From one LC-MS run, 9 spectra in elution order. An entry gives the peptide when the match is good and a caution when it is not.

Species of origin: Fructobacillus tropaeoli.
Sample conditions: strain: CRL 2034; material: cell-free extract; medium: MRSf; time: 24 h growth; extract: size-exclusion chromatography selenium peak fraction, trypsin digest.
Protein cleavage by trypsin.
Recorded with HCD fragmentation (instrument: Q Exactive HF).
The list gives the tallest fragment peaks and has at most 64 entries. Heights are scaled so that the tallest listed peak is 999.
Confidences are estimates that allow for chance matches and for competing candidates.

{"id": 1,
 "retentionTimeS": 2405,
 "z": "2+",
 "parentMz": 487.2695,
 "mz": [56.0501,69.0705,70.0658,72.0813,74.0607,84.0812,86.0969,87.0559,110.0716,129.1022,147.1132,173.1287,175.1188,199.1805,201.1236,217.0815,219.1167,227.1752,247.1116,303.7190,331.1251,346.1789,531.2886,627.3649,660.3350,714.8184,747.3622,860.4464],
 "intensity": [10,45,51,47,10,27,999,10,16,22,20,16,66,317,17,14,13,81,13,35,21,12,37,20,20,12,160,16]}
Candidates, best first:
- ILSENIER [confident]
Calculated mass: 972.5240 Da
Annotation: 86.0969 imm(L/I) | 199.1805 a2 | 747.3622 y6 | 227.1752 b2 | 175.1188 y1 | 531.2886 y4 | 331.1251 int. SEN | 660.3350 y5 | 201.1236 int. LS | 860.4464 y7 | 173.1287 int. LS-CO | 217.0815 int. SE | 87.0559 imm(N)

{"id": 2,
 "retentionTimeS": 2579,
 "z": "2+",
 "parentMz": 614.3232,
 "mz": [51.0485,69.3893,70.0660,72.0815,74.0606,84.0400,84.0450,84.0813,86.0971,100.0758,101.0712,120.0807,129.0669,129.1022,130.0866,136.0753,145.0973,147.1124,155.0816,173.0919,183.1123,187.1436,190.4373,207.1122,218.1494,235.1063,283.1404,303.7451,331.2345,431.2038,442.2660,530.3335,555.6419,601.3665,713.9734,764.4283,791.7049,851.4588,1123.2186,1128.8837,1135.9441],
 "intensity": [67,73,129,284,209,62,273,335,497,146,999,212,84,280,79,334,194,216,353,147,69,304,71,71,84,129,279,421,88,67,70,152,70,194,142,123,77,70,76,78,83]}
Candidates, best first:
- ATQYYAAQLAK [confident]
Calculated mass: 1226.6295 Da
Annotation: 101.0712 imm(Q) | 86.0971 imm(L/I) | 155.0816 b2-H2O | 84.0813 imm(K-NH3) | 136.0753 imm(Y) | 129.1022 y1-H2O | 283.1404 b3-H2O | 84.0450 imm(Q-NH3) | 147.1124 y1 | 74.0606 imm(T) | 601.3665 y6 | 145.0973 a2 | 530.3335 y5 | 173.0919 b2 | 764.4283 y7 | 331.2345 y3 | 218.1494 y2 | 130.0866 y1-NH3 | 442.2660 y4-NH3

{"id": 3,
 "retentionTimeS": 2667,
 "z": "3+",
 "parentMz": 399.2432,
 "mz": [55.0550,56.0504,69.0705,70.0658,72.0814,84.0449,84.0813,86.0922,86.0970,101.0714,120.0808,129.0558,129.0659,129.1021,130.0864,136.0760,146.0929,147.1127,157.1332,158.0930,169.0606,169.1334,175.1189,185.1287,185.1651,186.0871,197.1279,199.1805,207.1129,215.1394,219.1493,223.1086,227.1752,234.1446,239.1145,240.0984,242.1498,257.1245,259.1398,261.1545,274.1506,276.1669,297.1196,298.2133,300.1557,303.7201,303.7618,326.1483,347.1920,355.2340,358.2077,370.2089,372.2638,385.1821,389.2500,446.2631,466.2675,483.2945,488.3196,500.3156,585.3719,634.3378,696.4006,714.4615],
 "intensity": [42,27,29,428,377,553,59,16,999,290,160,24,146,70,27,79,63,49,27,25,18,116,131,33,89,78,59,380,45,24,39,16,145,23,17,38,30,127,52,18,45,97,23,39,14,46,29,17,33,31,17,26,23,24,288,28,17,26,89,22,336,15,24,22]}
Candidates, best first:
- LIAGQQPVITR [confident]
Calculated mass: 1194.7085 Da
Annotation: 86.0970 imm(L/I) | 84.0449 imm(Q-NH3) | 70.0658 imm(P) | 199.1805 a2 | 72.0814 imm(V) | 585.3719 y5 | 101.0714 imm(Q) | 389.2500 y3 | 129.0659 int. AG | 227.1752 b2 | 175.1189 y1 | 257.1245 int. QQ | 169.1334 int. PV-CO | 276.1669 y2 | 488.3196 y4 | 186.0871 int. GQ | 197.1279 int. PV | 259.1398 y2-NH3 | 298.2133 b3 | 185.1287 int. IA | 355.2340 b4 | 242.1498 int. IAG | 157.1332 int. IA-CO | 483.2945 b5 | 370.2089 int. IAGQ | 158.0930 y1-NH3 | 385.1821 int. AGQQ | 215.1394 int. IT | 696.4006 y6-NH3 | 466.2675 b5-NH3

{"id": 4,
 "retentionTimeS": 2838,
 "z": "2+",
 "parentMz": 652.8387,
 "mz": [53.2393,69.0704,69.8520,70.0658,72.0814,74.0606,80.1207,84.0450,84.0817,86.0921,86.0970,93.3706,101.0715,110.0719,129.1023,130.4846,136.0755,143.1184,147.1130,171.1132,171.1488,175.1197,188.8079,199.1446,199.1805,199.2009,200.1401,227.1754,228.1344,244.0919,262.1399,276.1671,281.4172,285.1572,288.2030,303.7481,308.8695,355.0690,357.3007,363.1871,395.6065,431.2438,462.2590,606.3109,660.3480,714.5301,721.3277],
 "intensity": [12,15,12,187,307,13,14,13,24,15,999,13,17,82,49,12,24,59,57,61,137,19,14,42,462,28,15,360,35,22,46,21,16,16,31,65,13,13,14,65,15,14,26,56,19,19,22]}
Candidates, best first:
- VVDSMITQHFK [tentative]
- LLINEDGSVTDK via the M+1 peak [doubtful]
The evidence is split between these peptides.
Annotation (top candidate): 86.0970 imm(L/I) | 72.0814 imm(V) | 171.1488 a2 | 110.0719 imm(H) | 147.1130 y1 | 129.1023 y1-H2O | 199.1446 b2 | 84.0817 imm(K-NH3) | 660.3480 y5 | 101.0715 imm(Q) | 431.2438 y3 | 84.0450 imm(Q-NH3) | 74.0606 imm(T)

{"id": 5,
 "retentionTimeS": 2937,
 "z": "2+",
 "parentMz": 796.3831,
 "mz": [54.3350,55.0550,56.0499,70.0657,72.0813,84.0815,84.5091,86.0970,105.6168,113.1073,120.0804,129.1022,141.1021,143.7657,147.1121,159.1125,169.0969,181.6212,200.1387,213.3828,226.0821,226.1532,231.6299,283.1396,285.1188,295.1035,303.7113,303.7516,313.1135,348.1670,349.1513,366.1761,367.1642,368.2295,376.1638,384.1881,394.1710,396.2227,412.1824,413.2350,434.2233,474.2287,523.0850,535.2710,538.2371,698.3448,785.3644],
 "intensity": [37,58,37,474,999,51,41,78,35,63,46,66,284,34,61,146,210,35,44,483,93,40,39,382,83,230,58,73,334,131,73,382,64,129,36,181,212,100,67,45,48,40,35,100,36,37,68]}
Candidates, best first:
- [Gln->pyro-Glu]-QNSVPANISYTGTEK [confident]
Calculated mass: 1590.7526 Da
Annotation: 72.0813 imm(V) | 70.0657 imm(P) | 283.1396 int. PAN | 313.1135 b3 | 141.1021 int. PA-CO | 295.1035 b3-H2O | 394.1710 b4-H2O | 169.0969 int. PA | 384.1881 a4 | 396.2227 int. PANI | 535.2710 y5 | 226.0821 b2 | 285.1188 a3 | 86.0970 imm(L/I) | 785.3644 y7 | 412.1824 b4 | 129.1022 y1-H2O | 147.1121 y1 | 84.0815 imm(K-NH3) | 434.2233 y4

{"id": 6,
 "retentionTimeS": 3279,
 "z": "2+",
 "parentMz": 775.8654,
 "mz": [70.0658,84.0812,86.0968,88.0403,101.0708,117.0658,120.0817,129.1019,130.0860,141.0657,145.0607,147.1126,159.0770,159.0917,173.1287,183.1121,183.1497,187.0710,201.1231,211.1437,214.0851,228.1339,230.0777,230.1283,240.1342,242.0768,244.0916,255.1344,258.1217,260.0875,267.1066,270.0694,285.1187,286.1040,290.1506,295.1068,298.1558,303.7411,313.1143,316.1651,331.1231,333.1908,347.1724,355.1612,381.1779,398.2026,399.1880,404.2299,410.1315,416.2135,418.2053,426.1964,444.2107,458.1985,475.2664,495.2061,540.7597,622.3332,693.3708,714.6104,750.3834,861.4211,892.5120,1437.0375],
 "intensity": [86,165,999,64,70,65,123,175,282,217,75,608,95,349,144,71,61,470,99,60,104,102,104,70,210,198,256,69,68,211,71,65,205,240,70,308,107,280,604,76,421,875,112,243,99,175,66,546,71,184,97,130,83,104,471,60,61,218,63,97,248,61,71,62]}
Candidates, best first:
- ADGSLNDQGAFAAWK [confident]
Calculated mass: 1549.7161 Da
Annotation: 86.0968 imm(L/I) | 333.1908 y2 | 147.1126 y1 | 313.1143 b4-H2O | 404.2299 y3 | 475.2664 y4 | 187.0710 b2 | 331.1231 b4 | 159.0917 imm(W) | 130.0860 y1-NH3 | 244.0916 b3 | 750.3834 y7 | 622.3332 y5 | 260.0875 int. DGS | 242.0768 int. DGS-H2O | 416.2135 a5 | 129.1019 y1-H2O | 84.0812 imm(K-NH3) | 173.1287 int. SL-CO | 426.1964 b5-H2O | 120.0817 imm(F) | 347.1724 int. GAFA | 230.0777 int. ND | 228.1339 int. LN | 201.1231 int. SL | 159.0770 a2 | 444.2107 b5 | 316.1651 y2-NH3 | 145.0607 int. GS | 183.1121 int. SL-H2O | 101.0708 imm(Q) | 230.1283 int. AW-CO | 290.1506 int. AFA | 258.1217 int. AW | 117.0658 int. GS-CO | 88.0403 imm(D) | 693.3708 y6 | 861.4211 y8-NH3

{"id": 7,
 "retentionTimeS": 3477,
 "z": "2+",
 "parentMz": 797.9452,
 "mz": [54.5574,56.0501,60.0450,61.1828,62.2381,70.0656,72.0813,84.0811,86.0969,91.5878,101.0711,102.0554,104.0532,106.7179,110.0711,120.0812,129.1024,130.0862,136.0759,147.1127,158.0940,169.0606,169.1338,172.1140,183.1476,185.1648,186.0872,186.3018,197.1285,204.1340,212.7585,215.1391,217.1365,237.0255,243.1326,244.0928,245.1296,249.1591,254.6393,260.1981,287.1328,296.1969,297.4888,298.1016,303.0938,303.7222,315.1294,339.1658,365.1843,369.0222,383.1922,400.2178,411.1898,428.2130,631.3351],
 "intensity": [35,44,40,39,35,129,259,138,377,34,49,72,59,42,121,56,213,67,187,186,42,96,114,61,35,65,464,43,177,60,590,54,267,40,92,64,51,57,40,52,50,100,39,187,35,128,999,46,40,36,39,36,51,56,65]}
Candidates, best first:
- ANEIPVVIQLQNEK [fairly confident]
Calculated mass: 1593.8726 Da
Annotation: 315.1294 b3 | 186.0872 b2 | 86.0969 imm(L/I) | 72.0813 imm(V) | 129.1024 y1-H2O | 298.1016 b3-NH3 | 147.1127 y1 | 197.1285 int. PV | 84.0811 imm(K-NH3) | 70.0656 imm(P) | 169.1338 int. PV-CO | 296.1969 int. PVV | 169.0606 b2-NH3 | 243.1326 int. EI | 102.0554 imm(E) | 130.0862 y1-NH3 | 631.3351 y5 | 244.0928 int. NE | 428.2130 b4 | 215.1391 int. EI-CO | 411.1898 b4-NH3 | 287.1328 a3 | 101.0711 imm(Q) | 158.0940 a2 | 400.2178 a4

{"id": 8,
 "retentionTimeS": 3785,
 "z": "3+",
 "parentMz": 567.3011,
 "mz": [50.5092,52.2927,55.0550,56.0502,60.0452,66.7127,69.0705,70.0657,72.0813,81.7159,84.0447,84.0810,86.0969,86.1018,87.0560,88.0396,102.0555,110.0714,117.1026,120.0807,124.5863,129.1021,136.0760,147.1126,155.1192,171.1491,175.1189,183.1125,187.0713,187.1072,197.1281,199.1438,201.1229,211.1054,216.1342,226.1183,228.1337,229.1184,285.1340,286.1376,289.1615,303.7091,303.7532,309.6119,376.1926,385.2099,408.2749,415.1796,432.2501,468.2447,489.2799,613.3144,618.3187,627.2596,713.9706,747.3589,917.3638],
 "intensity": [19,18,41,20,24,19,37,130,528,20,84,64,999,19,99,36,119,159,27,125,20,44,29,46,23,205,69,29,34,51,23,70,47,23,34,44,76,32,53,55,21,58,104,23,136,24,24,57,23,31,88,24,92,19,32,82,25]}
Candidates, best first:
- VVGELDLNIEELSNR [confident]
Calculated mass: 1698.8788 Da
Annotation: 86.0969 imm(L/I) | 72.0813 imm(V) | 171.1491 a2 | 376.1926 y3 | 102.0555 imm(E) | 87.0560 imm(N) | 618.3187 y5 | 489.2799 y4 | 84.0447 imm(E-H2O) | 747.3589 y6 | 228.1337 int. LN | 199.1438 b2 | 175.1189 y1 | 415.1796 int. GELD | 286.1376 int. VGE | 201.1229 int. LS | 88.0396 imm(D) | 187.0713 int. GE | 229.1184 int. LD | 183.1125 int. LS-H2O | 60.0452 imm(S) | 385.2099 b4 | 613.3144 b6 | 289.1615 y2

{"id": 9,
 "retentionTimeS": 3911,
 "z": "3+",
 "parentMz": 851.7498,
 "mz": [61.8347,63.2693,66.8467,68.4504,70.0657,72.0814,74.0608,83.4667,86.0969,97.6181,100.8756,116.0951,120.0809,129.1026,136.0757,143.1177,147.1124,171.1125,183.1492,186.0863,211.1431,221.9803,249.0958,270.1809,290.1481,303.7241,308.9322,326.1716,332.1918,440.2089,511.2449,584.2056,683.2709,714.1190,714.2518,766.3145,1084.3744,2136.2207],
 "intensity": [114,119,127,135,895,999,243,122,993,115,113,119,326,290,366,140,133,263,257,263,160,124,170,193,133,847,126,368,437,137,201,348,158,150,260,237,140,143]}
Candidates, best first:
- [Gln->pyro-Glu]-QHGYDVTITPLDNAVNWQSVANK [tentative]
Annotation: 72.0814 imm(V) | 86.0969 imm(L/I) | 70.0657 imm(P) | 332.1918 y3 | 326.1716 int. PLD | 136.0757 imm(Y) | 584.2056 b5 | 129.1026 y1-H2O | 186.0863 int. NA | 171.1125 int. AV | 183.1492 int. PL-CO | 74.0608 y1^2+ | 766.3145 b7-H2O | 511.2449 int. PLDNA | 249.0958 b2 | 211.1431 int. PL | 683.2709 b6 | 143.1177 int. AV-CO | 440.2089 b8-H2O^2+ | 147.1124 y1